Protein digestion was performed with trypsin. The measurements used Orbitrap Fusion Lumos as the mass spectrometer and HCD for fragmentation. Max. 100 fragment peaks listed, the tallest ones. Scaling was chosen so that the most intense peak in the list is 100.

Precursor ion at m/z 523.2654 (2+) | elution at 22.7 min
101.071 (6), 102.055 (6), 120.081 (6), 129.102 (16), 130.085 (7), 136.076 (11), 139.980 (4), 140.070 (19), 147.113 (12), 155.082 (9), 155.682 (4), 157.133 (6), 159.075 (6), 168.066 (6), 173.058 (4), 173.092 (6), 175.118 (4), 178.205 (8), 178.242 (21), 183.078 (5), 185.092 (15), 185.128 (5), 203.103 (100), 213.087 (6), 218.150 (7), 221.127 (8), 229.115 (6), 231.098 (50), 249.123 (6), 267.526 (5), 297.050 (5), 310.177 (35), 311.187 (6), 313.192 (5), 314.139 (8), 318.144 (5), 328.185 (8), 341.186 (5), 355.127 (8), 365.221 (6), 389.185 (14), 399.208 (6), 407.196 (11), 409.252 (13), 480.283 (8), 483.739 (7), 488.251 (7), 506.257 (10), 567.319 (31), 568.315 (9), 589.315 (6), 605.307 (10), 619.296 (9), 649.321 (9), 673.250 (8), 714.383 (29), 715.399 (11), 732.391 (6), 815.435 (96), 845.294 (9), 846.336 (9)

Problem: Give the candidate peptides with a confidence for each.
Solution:
- TETFSAVYK [99%]

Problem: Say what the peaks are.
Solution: immonium E 102.055 | immonium F 120.081 | y1-H2O 129.102 | y1-NH3 130.085 | immonium Y 136.076 | y1 147.113 | a2 203.103 | b2-H2O 213.087 | int(TF-CO) 221.127 | b2 231.098 | int(TF) 249.123 | y2 310.177 | b3-H2O 314.139 | y7-H2O^2 399.208 | int(TFSA) 407.196 | y3 409.252 | y4 480.283 | y5 567.319 | y6 714.383 | y7 815.435

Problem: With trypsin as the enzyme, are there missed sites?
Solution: Missed cleavages: none.

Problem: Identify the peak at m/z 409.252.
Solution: m/z 409.252 is assigned as y3, that is, the last 3 residues (VYK), charge 1+.

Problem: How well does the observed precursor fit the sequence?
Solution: Using the theoretical m/z of 523.2637, one obtains an error of +3.3 ppm.